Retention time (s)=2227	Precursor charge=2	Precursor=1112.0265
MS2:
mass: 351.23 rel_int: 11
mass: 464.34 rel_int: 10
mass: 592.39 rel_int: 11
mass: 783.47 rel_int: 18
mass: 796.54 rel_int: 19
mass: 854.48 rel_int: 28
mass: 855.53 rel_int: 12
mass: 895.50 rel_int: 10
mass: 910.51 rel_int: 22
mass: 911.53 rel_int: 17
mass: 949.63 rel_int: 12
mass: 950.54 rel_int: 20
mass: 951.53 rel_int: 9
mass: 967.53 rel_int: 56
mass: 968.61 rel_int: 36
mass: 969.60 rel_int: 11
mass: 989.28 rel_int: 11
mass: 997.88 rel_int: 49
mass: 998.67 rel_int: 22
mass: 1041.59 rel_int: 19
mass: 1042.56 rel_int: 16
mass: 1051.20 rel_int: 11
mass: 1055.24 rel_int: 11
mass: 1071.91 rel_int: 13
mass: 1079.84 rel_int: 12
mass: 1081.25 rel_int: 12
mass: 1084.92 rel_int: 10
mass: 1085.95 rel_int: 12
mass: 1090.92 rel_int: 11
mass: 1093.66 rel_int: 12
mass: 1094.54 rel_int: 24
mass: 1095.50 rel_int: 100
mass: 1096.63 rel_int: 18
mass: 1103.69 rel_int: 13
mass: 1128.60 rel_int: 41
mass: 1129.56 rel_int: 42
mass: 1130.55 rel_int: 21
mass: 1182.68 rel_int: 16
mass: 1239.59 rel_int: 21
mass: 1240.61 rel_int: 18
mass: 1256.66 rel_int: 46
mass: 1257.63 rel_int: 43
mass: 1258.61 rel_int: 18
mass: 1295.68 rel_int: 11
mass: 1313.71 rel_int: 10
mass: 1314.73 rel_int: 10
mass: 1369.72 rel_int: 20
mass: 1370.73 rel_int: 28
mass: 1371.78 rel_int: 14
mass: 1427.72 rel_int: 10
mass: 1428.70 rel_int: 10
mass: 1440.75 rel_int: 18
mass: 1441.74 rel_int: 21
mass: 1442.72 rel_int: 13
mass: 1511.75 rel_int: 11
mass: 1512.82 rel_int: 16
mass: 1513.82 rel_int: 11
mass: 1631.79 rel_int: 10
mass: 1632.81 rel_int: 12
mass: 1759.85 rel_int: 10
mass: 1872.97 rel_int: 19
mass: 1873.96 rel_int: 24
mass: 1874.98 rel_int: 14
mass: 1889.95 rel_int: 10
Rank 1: DNPVSAQAAIQSMNGFQIGM(+15.99)K
Reliability: 0.99
Chemical formula: C93H151N27O32S2; Calculated monoisotopic mass: 2222.0460 Da; Backbone bonds with an ion: 12 of 20; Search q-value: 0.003; Protein match: CUGBP Elav-like family member 1 (CELF1, Q92879); Taxon: Homo sapiens; Neutral mass: 2222.038 Da; Termini: one end was not made by the enzyme
Peak assignments:
1095.50  b11
967.53  b10
997.88  y19++
1256.66  y11
1257.63  y11 M+1
1128.60  y10
968.61  b10 M+1
854.48  b9
1873.96  b18 M+1
910.51  y8
1239.59  y11-NH3
1369.72  y12
950.54  b10-NH3
796.54  y7
1872.97  b18
1041.59  y9
1096.63  b11 M+1
783.47  b8
1440.75  y13
1240.61  y11-NH3 M+1
911.53  y8 M+1
1182.68  b12
1632.81  b16 M+1
855.53  b9 M+1
351.23  y3
1511.75  y14
592.39  y5
1295.68  b13-H2O
1428.70  b14 M+1
1314.73  b13 M+1
1427.72  b14
1313.71  b13
1631.79  b16
1759.85  b17
464.34  y4
951.53  b10-NH3 M+1

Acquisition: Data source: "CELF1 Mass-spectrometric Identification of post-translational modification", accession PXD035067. Species: Homo sapiens. Digestion protease: trypsin. Fragmentation by CID; spectra measured on Orbitrap Fusion Lumos. MS2 resolution: low (0.5 m/z tolerance).